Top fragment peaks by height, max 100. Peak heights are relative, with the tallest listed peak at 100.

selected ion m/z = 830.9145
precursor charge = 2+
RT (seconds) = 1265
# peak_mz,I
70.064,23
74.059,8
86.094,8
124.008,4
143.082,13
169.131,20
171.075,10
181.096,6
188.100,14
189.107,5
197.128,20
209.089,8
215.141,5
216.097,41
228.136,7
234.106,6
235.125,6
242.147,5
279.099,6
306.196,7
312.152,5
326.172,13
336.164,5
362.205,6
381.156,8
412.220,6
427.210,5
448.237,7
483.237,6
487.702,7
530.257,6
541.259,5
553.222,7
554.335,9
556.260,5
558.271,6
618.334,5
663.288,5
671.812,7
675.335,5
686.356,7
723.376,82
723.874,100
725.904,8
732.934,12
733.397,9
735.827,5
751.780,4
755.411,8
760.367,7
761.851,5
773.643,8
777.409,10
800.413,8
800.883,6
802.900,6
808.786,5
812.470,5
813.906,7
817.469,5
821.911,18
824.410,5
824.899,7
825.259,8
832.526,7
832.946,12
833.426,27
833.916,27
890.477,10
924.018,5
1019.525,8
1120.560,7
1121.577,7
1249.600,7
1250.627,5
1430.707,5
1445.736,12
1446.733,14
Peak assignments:
448.237 → y4
777.409 → y7
890.477 → y8
1019.525 → y9
1120.560 → y10
1249.600 → y11
1445.736 → y13
723.376 → y13++
216.097 → b2
412.220 → b4
541.259 → b5
760.367 → y7-NH3
188.100 → a2
821.911 → prec-H2O++
326.172 → int. PVE
556.260 → int. PVETE
70.064 → imm P
74.059 → imm T
86.094 → imm L/I
723.874 → y13++ isotope
1446.733 → y13 isotope
Candidates, best first:
#1 NTPVETELTDIETAK, 0.50
#2 NTPVETEITDIETAK, 0.50
Measured neutral mass: 1659.814 Da

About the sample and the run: The sample comes from Pseudomonas putida KT2440. Conditions of this sample: strain: KT2440; material: cell pellet; time: 10 hours. The sample was digested using trypsin. Data were collected on 6550 iFunnel Q-TOF LC/MS.